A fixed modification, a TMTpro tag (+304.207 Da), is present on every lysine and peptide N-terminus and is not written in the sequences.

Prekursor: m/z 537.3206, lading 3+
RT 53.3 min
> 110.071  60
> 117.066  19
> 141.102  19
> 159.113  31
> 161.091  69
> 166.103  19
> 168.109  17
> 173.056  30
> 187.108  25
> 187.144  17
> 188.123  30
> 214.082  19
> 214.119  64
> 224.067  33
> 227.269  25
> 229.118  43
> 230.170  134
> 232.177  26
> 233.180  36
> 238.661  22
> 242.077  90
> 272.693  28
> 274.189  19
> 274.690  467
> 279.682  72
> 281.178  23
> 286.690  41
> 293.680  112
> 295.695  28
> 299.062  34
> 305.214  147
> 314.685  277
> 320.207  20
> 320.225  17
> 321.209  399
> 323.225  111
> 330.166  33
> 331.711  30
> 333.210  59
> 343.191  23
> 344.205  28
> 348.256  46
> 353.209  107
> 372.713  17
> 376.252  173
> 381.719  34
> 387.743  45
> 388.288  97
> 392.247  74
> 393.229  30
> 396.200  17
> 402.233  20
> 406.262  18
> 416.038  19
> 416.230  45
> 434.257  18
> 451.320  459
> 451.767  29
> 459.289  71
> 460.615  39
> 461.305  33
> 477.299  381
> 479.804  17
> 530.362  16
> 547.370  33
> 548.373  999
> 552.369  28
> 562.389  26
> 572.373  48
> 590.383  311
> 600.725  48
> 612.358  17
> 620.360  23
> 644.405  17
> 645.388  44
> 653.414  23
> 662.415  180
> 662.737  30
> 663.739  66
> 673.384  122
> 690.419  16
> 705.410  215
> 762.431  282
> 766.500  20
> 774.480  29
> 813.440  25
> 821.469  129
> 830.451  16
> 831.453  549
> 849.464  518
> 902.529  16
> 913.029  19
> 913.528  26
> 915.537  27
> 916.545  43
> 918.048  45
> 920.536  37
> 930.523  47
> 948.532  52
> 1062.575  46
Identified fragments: y(1) (451.320), y(2) (548.373), y(2)++ (274.690), y(3) (662.415), y(3)++ (331.711), b(1) (376.252), b(2) (477.299), b(3) (590.383), b(4) (705.410), b(5) (762.431), b(6) (849.464), b(7) (948.532), b(8) (1062.575), y(2)-H2O (530.362), y(3)-H2O (644.405), y(3)-NH3 (645.388), b(2)-H2O (459.289), b(3)-H2O (572.373), b(6)-H2O (831.453), b(7)-H2O (930.523), a(1) (348.256), a(3) (562.389), a(6) (821.469), a(7) (920.536), internal-SV-CO (159.113), internal-DG (173.056), internal-SV (187.108), internal-VN (214.119), internal-ID (229.118), internal-TID (330.166), intact tag (305.214)
Top hit: ATIDGSVNPK
Confidence: 99%
PTMs: only the fixed ones | Formula: C58[13C]14H122N14[15N]4O22 | Monoisotopic mass: 1608.9332 Da | Bonds covered: 9 of 9 | Protein match: Transcription termination factor 2 (TTF2, Q9UNY4) | Protein positions: 1037-1046 | Taxon: Homo sapiens | Cleavage: one end was not made by the enzyme | Order not shown by the fragments: none

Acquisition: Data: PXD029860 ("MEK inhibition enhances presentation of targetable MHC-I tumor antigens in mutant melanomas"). The material is from Homo sapiens. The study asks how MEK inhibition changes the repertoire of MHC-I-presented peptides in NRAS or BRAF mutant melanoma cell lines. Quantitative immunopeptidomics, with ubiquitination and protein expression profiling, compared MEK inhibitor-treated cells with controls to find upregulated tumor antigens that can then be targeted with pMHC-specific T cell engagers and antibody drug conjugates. Digestion of the proteins employed trypsin. Tandem mass spectra were obtained on Orbitrap Exploris 480 by means of HCD fragmentation.